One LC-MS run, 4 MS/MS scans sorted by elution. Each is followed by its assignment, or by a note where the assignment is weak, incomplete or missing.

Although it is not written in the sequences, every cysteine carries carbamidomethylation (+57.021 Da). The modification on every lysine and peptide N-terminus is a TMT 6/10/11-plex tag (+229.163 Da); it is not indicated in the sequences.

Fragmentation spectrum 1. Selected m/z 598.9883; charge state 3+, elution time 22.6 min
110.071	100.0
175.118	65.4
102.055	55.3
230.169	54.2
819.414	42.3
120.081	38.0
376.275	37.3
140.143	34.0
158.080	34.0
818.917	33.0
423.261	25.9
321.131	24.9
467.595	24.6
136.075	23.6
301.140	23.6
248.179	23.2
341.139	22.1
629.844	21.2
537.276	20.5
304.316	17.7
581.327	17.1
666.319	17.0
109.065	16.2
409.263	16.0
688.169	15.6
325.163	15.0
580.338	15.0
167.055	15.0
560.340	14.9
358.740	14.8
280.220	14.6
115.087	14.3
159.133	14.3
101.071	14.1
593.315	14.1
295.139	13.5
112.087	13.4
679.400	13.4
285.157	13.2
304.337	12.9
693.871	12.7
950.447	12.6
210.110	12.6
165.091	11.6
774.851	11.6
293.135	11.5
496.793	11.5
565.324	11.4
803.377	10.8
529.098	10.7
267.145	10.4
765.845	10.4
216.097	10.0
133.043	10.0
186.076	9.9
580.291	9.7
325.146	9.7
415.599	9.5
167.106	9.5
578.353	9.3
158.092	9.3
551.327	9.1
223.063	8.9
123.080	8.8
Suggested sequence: KEEFHEQSFR (99%)
Share of listed intensity explained: 42%; Residues whose order the peaks leave open: K1-E2, S8-F9
Ions assigned: Q immonium at 101.071, E immonium at 102.055, H immonium at 110.071, R-17 immonium at 112.087, F immonium at 120.081, y1-17 at 158.092, y1 at 175.118, tag ion at 230.169, y5-17^2+ at 325.146, b2^2+ at 358.740, b3^2+ at 423.261, b4^2+ at 496.793, y4 at 537.276, b5^2+ at 565.324, prec-17^3+ at 593.315, b6^2+ at 629.844, y5 at 666.319, b7^2+ at 693.871, y6 at 803.377, y7 at 950.447

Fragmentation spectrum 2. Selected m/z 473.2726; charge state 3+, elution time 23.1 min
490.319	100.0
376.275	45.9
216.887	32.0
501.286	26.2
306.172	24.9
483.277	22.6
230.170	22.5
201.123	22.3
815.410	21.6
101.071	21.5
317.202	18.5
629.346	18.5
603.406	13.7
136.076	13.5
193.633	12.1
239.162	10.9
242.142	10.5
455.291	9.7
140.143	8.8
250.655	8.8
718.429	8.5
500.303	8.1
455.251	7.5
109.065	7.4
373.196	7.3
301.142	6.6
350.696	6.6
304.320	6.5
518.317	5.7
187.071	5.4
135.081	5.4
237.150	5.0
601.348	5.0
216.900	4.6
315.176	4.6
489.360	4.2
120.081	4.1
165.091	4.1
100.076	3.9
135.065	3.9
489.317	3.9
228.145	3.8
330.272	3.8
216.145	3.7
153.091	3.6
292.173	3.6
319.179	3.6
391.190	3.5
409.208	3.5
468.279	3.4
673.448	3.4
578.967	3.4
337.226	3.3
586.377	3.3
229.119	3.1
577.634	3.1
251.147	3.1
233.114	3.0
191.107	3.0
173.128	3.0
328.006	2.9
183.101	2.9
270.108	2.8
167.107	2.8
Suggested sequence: SPSQADINK (99%)
Share of listed intensity explained: 55%; Residues whose order the peaks leave open: P2-S3
Ions assigned: Q immonium at 101.071, internal AD at 187.071, internal DI-28 at 201.123, internal DI at 229.119, tag ion at 230.170, y2-17^2+ at 237.150, b1 at 317.202, y1 at 376.275, b3-18 at 483.277, y2 at 490.319, b3 at 501.286, y3-17 at 586.377, a4 at 601.348, y3 at 603.406, b4 at 629.346, y4 at 718.429, b6 at 815.410

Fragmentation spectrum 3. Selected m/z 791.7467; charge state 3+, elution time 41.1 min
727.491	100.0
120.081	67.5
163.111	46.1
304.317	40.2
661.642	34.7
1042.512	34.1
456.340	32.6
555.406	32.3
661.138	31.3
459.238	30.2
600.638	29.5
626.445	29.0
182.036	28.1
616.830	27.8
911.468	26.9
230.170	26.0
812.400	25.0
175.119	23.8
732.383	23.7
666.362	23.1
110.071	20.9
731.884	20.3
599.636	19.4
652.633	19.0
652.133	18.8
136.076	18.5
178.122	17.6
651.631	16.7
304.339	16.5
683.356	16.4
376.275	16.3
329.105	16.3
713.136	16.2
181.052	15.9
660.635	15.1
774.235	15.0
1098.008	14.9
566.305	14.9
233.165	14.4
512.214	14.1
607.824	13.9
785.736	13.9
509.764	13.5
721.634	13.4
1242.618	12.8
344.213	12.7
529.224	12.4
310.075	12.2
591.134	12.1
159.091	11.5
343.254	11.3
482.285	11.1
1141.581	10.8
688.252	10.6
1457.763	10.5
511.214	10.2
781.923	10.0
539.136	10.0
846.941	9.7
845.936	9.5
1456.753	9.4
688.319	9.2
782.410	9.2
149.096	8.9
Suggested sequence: MRPSTDTITVMVENSHGLR (99%)
Share of listed intensity explained: 32%; Residues whose order the peaks leave open: M1-D6, N14-S15, H16-L18
Ions assigned: H immonium at 110.071, y1 at 175.119, tag ion at 230.170, b6^2+ at 459.238, y4 at 482.285, b7^2+ at 509.764, b8^2+ at 566.305, b9-18^2+ at 607.824, b9^2+ at 616.830, b10^2+ at 666.362, y6 at 683.356, b11^2+ at 731.884, b11^2+ 13C at 732.383, prec-18^3+ at 785.736, y7 at 812.400, b13^2+ at 845.936, y8 at 911.468, y9 at 1042.512, y10 at 1141.581, y11 at 1242.618, y13 at 1456.753, y13 13C at 1457.763

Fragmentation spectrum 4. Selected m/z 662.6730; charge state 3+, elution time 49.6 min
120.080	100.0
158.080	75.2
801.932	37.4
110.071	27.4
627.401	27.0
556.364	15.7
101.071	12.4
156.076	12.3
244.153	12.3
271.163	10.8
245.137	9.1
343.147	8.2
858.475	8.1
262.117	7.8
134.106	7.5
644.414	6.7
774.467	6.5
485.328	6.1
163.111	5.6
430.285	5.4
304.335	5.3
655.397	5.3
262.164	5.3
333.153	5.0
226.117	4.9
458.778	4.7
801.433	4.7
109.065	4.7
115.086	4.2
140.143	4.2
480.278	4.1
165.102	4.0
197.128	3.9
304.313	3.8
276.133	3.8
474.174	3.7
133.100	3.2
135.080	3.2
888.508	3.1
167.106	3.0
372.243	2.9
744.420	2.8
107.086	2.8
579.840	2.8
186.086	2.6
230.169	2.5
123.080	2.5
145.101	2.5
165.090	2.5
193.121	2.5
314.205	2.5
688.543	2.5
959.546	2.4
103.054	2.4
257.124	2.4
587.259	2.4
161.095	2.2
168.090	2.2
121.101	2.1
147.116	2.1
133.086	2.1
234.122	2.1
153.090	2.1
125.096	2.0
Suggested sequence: unassigned

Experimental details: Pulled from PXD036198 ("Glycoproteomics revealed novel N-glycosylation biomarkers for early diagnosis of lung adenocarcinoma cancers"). The sample analysed here came from Homo sapiens. The study asked whether plasma protein N-glycosylation sites can serve as biomarkers for early diagnosis of lung adenocarcinoma. Plasma from stage I lung adenocarcinoma patients and healthy controls was TMT-labelled, enriched for N-glycopeptides and analysed by LC-MS/MS. Only a few fraction runs of one multiplexed set are deposited here. Conditions of this sample: material: blood plasma; extract: HILIC-enriched N-glycopeptides, deglycosylated with PNGase F; mixed groups: stage I lung adenocarcinoma and healthy controls. The sample was digested using trypsin. Instrument: Q Exactive HF; fragmentation: HCD.